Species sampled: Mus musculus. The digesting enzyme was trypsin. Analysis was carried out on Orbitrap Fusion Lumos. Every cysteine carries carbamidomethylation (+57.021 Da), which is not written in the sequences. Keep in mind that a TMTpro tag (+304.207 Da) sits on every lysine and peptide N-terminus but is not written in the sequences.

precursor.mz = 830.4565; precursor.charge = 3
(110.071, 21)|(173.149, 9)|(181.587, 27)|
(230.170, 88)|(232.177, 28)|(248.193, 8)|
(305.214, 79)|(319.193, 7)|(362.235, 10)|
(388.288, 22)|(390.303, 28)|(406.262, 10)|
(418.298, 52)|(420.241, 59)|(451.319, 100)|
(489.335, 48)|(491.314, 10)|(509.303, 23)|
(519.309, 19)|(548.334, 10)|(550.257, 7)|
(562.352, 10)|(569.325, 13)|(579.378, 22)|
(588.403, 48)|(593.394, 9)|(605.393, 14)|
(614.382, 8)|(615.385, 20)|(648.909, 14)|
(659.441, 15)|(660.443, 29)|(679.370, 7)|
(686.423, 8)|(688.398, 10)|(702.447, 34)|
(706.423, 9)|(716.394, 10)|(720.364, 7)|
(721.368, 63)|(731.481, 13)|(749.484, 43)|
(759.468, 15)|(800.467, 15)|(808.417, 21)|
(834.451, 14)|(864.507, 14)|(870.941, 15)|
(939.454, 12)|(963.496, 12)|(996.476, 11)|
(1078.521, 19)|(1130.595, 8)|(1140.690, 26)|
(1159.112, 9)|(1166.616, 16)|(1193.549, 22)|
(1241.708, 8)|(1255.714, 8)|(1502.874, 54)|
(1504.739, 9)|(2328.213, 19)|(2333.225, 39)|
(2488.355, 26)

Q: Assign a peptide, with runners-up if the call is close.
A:
1. DVSDIEDDKDGIQK (near certain)

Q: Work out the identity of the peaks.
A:
mz,ion
305.214,whole tag
420.241,b_1
451.319,y_1
491.314,a_2
519.309,b_2
562.352,y_2-NH3
579.378,y_2
648.909,y_6 2+
706.423,y_7 2+
721.368,b_4
749.484,y_4
834.451,b_5
864.507,y_5
870.941,b_10 2+
963.496,b_6
1078.521,b_7
1193.549,b_8